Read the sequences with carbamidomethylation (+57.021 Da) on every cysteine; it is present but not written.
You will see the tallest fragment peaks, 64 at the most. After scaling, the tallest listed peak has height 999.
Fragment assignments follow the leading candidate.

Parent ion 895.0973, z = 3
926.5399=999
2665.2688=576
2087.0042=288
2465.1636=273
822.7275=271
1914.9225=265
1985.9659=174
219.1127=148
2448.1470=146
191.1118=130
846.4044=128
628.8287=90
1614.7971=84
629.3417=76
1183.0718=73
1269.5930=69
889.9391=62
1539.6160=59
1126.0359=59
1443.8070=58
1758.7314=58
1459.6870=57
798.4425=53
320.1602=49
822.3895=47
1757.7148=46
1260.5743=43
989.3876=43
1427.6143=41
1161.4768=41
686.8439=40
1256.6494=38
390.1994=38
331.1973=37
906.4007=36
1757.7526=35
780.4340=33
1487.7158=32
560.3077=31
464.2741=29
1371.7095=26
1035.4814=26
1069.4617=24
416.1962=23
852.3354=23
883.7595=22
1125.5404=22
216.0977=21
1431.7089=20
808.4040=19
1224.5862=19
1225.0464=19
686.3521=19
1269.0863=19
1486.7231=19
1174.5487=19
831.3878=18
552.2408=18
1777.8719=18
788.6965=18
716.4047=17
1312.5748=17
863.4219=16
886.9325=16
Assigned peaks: 390.1994 [y4], 560.3077 [y6 +GL], 716.4047 [y7 +R], 926.5399 [y9 +PL], 1256.6494 [y12 +TND], 628.8287 [y12++], 1371.7095 [y13 +D], 686.3521 [y13++], 1486.7231 [y14 +D], 1614.7971 [y15 +K], 1777.8719 [y16 +Y], 1914.9225 [y17 +H], 1985.9659 [y18 +A], 2087.0042 [y19 +T], 1125.5404 [y20++ +Y], 2465.1636 [y22 +TN], 822.3895 [y22+++], 219.1127 [b2 +FA], 320.1602 [b3 +T], 906.4007 [b8], 1069.4617 [b9 +Y], 1312.5748 [b11 +KD], 1427.6143 [b12 +D], 1757.7526 [b15 +TND], 1269.0863 [b23++], 1035.4814 [y19-NH3++], 2448.1470 [y22-NH3], 1224.5862 [y22-NH3++], 416.1962 [b4-H2O], 1260.5743 [b23-NH3++], 216.0977 [int. TN], 1487.7158 [y14 isotope]
Peptide candidates:
1) FATNYTAHYKDDTNDPLRGLGGEK - 0.99
PTMs: none; Elemental formula: C117H175N33O40; Monoisotopic mass: 2682.2674 Da; Precursor error: +1.0 ppm; Matched intensity: 59%; Species: Sordaria macrospora; Observed mass: 2682.270 Da

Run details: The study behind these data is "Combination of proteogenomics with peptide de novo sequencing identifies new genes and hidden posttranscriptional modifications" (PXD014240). In terms of species, the sample is from Sordaria macrospora. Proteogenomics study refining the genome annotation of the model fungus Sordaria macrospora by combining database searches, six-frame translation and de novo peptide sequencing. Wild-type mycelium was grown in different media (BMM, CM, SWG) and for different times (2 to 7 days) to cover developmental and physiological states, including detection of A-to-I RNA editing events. The protease here was trypsin.